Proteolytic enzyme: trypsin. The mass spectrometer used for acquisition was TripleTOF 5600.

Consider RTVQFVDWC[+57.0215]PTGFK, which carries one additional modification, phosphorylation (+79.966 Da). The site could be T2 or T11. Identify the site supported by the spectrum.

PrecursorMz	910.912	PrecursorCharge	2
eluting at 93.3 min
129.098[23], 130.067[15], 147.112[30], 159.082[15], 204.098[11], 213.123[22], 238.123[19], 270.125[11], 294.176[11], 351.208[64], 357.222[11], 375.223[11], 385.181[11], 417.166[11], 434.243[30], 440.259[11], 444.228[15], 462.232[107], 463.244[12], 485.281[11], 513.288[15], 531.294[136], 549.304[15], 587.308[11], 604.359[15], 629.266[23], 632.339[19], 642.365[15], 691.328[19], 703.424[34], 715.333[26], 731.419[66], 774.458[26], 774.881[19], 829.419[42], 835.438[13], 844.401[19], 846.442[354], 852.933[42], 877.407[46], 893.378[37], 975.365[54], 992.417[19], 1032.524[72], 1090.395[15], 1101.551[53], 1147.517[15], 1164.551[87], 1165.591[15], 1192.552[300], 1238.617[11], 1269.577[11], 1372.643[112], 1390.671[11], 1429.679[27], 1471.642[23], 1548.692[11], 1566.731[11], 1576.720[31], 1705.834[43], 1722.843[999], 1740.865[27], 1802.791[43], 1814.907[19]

The site turns out to be T11: RTVQFVDWC[+57.0215]PT[+79.9663]GFK. Checked against b7 at 846.442, b8 at 1032.524 and b9 at 1192.552: T11 fits, no fit for T2.

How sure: secure, 99%
Assigned peaks: y1 at 147.112, y2 at 294.176, y5 at 629.266, y7 at 975.365, y8 at 1090.395, b3 at 357.222, b4 at 485.281, b5 at 632.339, b6 at 731.419, b7 at 846.442, b8 at 1032.524, b9 at 1192.552, y4-98 at 434.243, y5-98 at 531.294, y6-98 at 691.328, y7-98 at 877.407, y8-98 at 992.417, y13-98 at 1566.731, b7-17 at 829.419, b11-98 at 1372.643, b12-98 at 1429.679, b12-98(2+) at 715.333, b13-98 at 1576.720, a6 at 703.424, a9 at 1164.551